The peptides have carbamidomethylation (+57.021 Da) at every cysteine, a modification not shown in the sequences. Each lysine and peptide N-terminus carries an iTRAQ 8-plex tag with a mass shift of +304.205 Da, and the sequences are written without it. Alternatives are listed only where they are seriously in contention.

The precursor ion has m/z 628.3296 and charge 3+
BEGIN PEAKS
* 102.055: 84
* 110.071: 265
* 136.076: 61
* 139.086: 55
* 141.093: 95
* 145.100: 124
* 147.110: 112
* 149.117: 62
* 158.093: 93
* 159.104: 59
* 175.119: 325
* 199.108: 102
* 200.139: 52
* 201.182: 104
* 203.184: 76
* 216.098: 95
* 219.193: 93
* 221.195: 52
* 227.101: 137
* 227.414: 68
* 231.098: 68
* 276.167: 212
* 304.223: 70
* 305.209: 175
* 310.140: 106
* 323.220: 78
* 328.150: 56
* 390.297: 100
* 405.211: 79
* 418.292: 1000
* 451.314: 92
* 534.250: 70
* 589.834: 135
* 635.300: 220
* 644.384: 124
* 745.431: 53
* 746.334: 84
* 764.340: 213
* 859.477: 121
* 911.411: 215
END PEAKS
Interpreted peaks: y(1) +R at 175.119, y(2) +T at 276.167, y(3) +E at 405.211, y(4) +E at 534.250, y(5) +T at 635.300, y(6) +E at 764.340, y(7) +F at 911.411, b(1) +L at 418.292, b(3) +PE at 644.384, b(4) +T at 745.431, b(5) +N at 859.477, y(1)-NH3 at 158.093, y(6)-H2O at 746.334, a(1) at 390.297, internal PE-CO at 199.108, internal TN at 216.098, internal PE at 227.101, internal ET at 231.098, internal PET-H2O at 310.140, internal PET at 328.150, imm(E) at 102.055
Peptide: LPETNLFETEETR (very strong, 99%)
Mods: only the fixed ones
Error: +2.3 ppm
Intensity explained: 66%
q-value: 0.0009
Observed mass: 1881.967 Da
Stretches of unproven order: P2-E3

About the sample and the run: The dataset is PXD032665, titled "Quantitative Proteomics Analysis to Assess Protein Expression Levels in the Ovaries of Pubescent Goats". Taxonomy: Capra hircus. Sample conditions: strain: Anhui white goat; material: ovary; itraq mix: prepubertal and pubertal ovaries. The protease here was trypsin. For these measurements the instrument was Q Exactive HF.